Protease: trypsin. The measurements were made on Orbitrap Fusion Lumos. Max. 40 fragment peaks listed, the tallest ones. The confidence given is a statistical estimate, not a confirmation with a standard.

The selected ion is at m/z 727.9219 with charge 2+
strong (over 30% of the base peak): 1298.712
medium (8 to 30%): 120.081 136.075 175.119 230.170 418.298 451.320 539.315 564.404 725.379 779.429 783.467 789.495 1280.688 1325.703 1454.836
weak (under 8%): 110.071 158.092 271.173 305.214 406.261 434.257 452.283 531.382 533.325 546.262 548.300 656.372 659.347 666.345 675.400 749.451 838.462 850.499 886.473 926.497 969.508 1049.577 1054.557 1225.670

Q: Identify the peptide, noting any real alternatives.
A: {"[+304.2071]-TMEIFQLLR": "near certain"}

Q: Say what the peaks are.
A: precursor (1454.836), y1 (175.119), imm(F) (120.081), b4 (779.429), y6 (789.495), intact tag (305.214), b3 (666.345), b5 (926.497), b6 (1054.557), b1 (406.261), y1-NH3 (158.092), y8 (1049.577), y2-NH3 (271.173)
Probable second peptide in the scan: [+304.2071]-FSPLTANLM[+15.9949]NLLAENGR [z=3] - b2 (539.315), y5 (546.262), y6 (659.347), b4 (749.451), b5 (850.499), y8 (886.473)